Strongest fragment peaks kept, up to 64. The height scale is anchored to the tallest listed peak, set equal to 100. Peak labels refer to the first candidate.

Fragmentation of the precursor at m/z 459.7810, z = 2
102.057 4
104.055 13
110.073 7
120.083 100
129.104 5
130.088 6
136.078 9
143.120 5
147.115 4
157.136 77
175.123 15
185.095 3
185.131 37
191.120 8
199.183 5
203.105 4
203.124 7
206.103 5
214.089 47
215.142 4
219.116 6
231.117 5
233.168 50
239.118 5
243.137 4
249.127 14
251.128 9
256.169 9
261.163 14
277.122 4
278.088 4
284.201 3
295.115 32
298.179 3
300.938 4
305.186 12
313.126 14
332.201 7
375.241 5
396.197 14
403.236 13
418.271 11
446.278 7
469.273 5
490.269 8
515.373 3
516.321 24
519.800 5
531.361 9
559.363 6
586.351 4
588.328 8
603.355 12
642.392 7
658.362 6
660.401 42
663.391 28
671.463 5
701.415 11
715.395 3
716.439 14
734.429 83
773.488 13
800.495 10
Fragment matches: 175.123 [y_1 +R] | 663.391 [y_5] | 332.201 [y_5++] | 734.429 [y_6 +A] | 185.131 [b_2 +AI] | 256.169 [b_3 +A] | 403.236 [b_4 +F] | 516.321 [b_5 +L] | 157.136 [a_2] | 191.120 [int. AF-CO] | 219.116 [int. AF] | 233.168 [int. FL-CO] | 261.163 [int. FL] | 102.057 [immonium E] | 120.083 [immonium F]
Top hit: AIAFLVER 0.95
Modifications: none
Molecular formula: C43H71N11O11
Mass error: +15.2 ppm
Cleavages seen: 5 of 7
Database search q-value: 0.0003
Observed mass: 917.547 Da
Residues whose order the peaks leave open: A1-I2, V6-E7
Likely interfering peptide: TTLLDSLR (2+, m/z 459.77): 203.105 [b_2] | 375.241 [y_3] | 490.269 [y_4] | 603.355 [y_5] | 716.439 [y_6]

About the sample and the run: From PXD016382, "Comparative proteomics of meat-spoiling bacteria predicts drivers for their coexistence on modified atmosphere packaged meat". Sample conditions: material: bacterial cells; medium: meat simulation medium; time: exponential growth phase. For digestion, trypsin was used. Mass spectrometer: Q Exactive HF-X. Fragmentation method: HCD.